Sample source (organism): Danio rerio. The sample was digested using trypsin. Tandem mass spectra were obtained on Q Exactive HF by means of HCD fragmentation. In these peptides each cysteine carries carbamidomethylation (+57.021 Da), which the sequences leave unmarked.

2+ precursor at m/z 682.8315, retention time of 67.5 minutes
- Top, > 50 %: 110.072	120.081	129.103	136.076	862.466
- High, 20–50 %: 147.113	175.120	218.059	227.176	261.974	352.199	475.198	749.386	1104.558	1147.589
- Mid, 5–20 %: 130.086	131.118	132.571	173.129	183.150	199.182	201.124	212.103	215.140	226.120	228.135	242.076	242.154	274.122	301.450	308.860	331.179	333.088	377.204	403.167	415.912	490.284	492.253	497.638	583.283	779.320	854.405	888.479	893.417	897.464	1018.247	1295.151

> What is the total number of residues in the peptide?
Its length is 12 residues.

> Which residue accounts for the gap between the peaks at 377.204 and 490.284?
Difference 113.080, in line with leucine or isoleucine (L/I) (residue mass 113.084).

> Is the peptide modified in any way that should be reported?
No, there is none to report.

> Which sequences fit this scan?
- GCDGILCVLTEK, probability 99%

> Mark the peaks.
m/z 147.113: y(1)
m/z 377.204: y(3)
m/z 490.284: y(4)
m/z 749.386: y(6)
m/z 862.466: y(7)
m/z 1147.589: y(10)
m/z 218.059: b(2)
m/z 333.088: b(3)
m/z 129.103: y(1)-H2O
m/z 130.086: y(1)-NH3

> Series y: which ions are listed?
y1, y3, y4, y6, y7 and y10.

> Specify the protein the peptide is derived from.
Glyoxylate reductase/hydroxypyruvate reductase (grhprb, F1QYH7), residues 74 to 85.